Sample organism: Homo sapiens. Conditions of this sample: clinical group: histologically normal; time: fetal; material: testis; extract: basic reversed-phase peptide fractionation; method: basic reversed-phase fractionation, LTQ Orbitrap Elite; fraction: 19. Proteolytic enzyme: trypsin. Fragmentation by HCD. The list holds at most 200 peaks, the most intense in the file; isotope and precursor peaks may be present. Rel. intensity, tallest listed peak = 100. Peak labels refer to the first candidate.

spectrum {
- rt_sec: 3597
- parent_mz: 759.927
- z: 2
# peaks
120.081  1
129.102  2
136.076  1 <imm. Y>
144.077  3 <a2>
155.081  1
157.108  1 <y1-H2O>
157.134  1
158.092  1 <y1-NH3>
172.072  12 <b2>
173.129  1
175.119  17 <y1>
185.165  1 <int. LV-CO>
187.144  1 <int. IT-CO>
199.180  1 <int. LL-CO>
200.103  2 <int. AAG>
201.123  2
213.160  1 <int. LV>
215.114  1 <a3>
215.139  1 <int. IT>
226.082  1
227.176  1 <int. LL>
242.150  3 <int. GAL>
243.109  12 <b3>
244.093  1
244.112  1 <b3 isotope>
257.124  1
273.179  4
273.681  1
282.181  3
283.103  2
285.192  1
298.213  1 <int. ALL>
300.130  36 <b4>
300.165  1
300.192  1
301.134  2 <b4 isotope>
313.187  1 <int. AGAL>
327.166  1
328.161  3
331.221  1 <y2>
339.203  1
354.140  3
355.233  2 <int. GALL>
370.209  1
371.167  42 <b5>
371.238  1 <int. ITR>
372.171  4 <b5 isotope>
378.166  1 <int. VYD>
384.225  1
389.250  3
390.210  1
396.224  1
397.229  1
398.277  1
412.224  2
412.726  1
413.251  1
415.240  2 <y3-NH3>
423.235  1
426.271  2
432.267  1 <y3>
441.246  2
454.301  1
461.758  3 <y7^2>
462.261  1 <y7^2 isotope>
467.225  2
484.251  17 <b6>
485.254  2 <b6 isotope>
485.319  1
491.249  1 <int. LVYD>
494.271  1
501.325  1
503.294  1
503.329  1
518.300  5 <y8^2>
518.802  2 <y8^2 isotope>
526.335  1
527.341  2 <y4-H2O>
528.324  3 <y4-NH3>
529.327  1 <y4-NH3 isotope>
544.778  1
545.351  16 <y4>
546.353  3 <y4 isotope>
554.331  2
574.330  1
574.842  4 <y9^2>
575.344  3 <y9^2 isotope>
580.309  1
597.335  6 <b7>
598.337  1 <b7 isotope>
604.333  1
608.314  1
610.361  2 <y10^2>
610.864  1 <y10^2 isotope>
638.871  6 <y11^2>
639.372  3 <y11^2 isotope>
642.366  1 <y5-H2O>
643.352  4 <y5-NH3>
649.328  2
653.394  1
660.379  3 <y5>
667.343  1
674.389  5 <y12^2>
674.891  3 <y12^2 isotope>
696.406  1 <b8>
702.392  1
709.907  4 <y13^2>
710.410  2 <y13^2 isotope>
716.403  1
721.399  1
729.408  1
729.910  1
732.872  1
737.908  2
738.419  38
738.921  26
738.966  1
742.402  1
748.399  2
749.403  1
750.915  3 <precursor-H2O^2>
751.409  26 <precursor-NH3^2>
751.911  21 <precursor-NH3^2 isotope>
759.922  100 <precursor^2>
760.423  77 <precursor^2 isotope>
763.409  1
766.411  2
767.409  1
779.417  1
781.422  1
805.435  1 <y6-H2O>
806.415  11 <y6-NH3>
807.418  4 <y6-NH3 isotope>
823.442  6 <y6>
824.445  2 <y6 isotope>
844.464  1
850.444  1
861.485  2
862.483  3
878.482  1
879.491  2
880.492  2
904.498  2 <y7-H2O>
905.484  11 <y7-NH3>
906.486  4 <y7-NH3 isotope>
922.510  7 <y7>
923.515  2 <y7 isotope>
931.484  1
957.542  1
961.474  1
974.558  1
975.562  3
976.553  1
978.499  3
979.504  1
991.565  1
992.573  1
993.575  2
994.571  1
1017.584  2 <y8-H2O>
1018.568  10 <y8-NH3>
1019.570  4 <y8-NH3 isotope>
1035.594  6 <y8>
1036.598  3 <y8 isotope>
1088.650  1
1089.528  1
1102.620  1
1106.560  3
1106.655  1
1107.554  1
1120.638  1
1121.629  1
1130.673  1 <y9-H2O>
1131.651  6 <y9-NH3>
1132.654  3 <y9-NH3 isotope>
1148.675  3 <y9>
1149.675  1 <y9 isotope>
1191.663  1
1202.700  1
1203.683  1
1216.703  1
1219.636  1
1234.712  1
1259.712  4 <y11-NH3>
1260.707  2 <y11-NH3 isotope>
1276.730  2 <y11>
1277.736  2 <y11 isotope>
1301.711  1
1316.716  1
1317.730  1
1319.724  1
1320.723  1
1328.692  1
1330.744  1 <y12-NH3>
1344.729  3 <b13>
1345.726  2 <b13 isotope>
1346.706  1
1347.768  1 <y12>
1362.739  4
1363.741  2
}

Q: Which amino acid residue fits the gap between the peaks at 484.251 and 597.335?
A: The residue mass of leucine or isoleucine (L/I) is 113.084, which matches the gap of 113.084.

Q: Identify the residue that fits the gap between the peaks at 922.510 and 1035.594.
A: A gap of 113.084 fits leucine or isoleucine (L/I), residue mass 113.084.

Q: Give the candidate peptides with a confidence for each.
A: [Carbamyl]-GAAGALLVYDITRR (0.99)

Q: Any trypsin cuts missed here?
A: It contains 1, located after R13.